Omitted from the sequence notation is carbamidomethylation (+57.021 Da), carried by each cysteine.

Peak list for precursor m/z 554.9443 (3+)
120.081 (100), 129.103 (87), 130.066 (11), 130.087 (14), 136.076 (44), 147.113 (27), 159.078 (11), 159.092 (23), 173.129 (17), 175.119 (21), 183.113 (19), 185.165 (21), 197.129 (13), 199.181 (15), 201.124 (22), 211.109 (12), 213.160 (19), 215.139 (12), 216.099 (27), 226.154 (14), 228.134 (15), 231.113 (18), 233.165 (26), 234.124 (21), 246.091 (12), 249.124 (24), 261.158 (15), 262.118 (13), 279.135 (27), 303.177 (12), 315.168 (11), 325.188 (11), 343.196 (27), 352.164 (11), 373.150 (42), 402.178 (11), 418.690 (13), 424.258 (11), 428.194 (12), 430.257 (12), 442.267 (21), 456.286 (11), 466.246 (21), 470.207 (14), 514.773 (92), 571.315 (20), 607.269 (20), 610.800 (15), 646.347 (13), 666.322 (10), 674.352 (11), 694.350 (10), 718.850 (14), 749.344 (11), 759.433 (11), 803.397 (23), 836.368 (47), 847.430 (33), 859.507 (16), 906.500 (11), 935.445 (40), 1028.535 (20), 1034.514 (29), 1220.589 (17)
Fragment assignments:
* 120.081 = immonium F
* 514.773 = y8²⁺
* 373.150 = b3-H2O
* 249.124 = a2
* 803.397 = y6
* 466.246 = y7²⁺
* 175.119 = y1
* 571.315 = y9²⁺
* 1028.535 = y8
* 303.177 = y2
* 674.352 = y5
Interpretation: EFNMIPKEELEQR
Confidence in the match: 0.99
Modifications: none; Monoisotopic mass: 1661.8083 Da; Share of listed intensity explained: 27%; Cleavages seen: 7 of 12; Protein match: RNA polymerase-associated protein CTR9 (CTR9, P89105); Position in protein: 868-880; Species: Saccharomyces cerevisiae; Neutral mass: 1661.811 Da; Order not fixed by the main ion series: E1-M4, E9-E11

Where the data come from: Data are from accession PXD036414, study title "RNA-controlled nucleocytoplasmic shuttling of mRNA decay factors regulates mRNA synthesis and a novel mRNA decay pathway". Sample origin: Saccharomyces cerevisiae. Sample details: treatment: anti-FLAG pull-down (bait Xrn1-FLAG); extract: SDS-PAGE in-gel tryptic digest. Proteins were cut into peptides with trypsin. Fragmentation was carried out by HCD, with Q Exactive as the instrument.